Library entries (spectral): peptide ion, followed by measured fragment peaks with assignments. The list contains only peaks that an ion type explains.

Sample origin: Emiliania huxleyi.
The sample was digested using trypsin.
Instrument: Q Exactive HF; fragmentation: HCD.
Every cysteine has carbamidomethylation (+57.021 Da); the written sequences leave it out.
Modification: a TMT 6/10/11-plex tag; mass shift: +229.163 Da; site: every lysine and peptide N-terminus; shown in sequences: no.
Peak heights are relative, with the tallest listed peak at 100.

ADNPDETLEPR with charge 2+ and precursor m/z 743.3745
112.087 -- 6 = imm. R-NH3 | 157.109 -- 3 = y(1)-H2O | 158.093 -- 12 = y(1)-NH3 | 175.119 -- 39 = y(1) | 213.087 -- 6 = internal-PD |
230.170 -- 36 = intact tag | 254.161 -- 6 = y(2)-H2O | 255.145 -- 21 = y(2)-NH3 | 272.172 -- 100 = y(2) | 273.213 -- 10 = a(1) |
301.208 -- 12 = b(1) | 342.130 -- 4 = internal-PDE | 416.235 -- 51 = b(2) | 502.283 -- 4 = a(3) | 513.252 -- 3 = b(3)-NH3 |
530.278 -- 20 = b(3) | 615.346 -- 8 = y(5) | 627.331 -- 3 = b(4) | 871.401 -- 6 = b(6) | 954.438 -- 6 = b(7)-H2O |
956.471 -- 5 = y(8) | 972.448 -- 7 = b(7) | 1053.485 -- 3 = y(9)-NH3 | 1070.511 -- 7 = y(9) | 1214.573 -- 2 = b(9)
P(correct): 99%

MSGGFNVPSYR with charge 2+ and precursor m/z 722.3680
120.081 -- 13 = imm. F | 136.076 -- 14 = imm. Y | 158.093 -- 9 = y(1)-NH3 | 175.119 -- 24 = y(1) | 230.170 -- 100 = intact tag |
321.156 -- 5 = y(2)-NH3 | 333.216 -- 8 = a(1) | 361.211 -- 11 = b(1) | 448.243 -- 4 = b(2) | 505.241 -- 9 = y(4)-NH3 |
505.264 -- 4 = b(3) | 522.267 -- 7 = y(4) | 562.286 -- 10 = b(4) | 681.358 -- 4 = a(5) | 709.354 -- 5 = b(5) |
823.398 -- 16 = b(6) | 894.473 -- 4 = a(7) | 922.465 -- 4 = b(7) | 1083.523 -- 4 = y(10)
P(correct): 99%

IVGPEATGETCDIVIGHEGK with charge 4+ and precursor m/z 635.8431
110.072 -- 21 = imm. H | 141.066 -- 7 = internal-TG-H2O | 155.082 -- 11 = internal-GP | 159.077 -- 7 = internal-TG | 187.072 -- 8 = internal-GE |
195.088 -- 12 = internal-GH | 201.124 -- 6 = internal-DI-CO | 227.103 -- 12 = internal-PE | 229.119 -- 6 = internal-DI | 230.170 -- 56 = intact tag |
276.065 -- 12 = internal-CD | 284.124 -- 7 = internal-GPE | 315.260 -- 21 = a(1) | 343.255 -- 41 = b(1) | 350.203 -- 18 = y(4)^2+ |
376.276 -- 13 = y(1) | 377.113 -- 13 = internal-TCD | 378.714 -- 8 = y(5)^2+ | 389.149 -- 15 = internal-CDI | 433.298 -- 53 = y(2) |
435.256 -- 8 = y(6)^2+ | 442.323 -- 38 = b(2) | 484.790 -- 8 = y(7)^2+ | 499.345 -- 100 = b(3) | 562.340 -- 36 = y(3) |
697.445 -- 11 = a(5) | 699.398 -- 11 = y(4) | 725.440 -- 40 = b(5) | 756.421 -- 25 = y(5) | 796.477 -- 8 = b(6) |
869.504 -- 15 = y(6) | 968.571 -- 9 = y(7)
P(correct): 99%